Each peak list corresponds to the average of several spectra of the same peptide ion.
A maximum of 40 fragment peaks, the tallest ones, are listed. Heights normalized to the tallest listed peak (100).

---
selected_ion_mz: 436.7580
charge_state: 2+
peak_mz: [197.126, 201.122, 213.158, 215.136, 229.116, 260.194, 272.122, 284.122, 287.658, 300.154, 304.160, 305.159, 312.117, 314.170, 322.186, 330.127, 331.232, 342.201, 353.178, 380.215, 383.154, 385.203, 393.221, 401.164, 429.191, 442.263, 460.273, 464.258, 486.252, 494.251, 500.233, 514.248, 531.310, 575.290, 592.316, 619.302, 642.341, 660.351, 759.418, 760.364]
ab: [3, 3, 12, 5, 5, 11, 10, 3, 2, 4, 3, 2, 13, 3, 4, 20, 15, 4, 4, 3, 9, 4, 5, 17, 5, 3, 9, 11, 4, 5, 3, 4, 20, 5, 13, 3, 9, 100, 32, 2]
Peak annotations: 260.194 (y2); 331.232 (y3); 460.273 (y4); 531.310 (y5); 660.351 (y6); 759.418 (y7); 380.215 (y7²⁺); 213.158 (b2); 342.201 (b3); 442.263 (y4-H2O); 642.341 (y6-H2O); 201.122 (int(VE-CO)); 229.116 (int(VE)); 272.122 (int(AEA)); 300.154 (int(VEA)); 312.117 (int(EAE-H2O)); 314.170 (int(EAL)); 330.127 (int(EAE)); 385.203 (int(AEAL)); 401.164 (int(EAEA)); 429.191 (int(VEAE))
Putative peptide: LVEAEALK
Assignment confidence: 99%
Molecular formula: C39H69N9O13 | Theoretical neutral mass: 871.5015 Da | Share of listed intensity explained: 77% | Backbone bonds with an ion: 6 of 7 | Stretches of unproven order: L7-K8

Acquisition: Derived from Zea mays. Fragmentation | CID.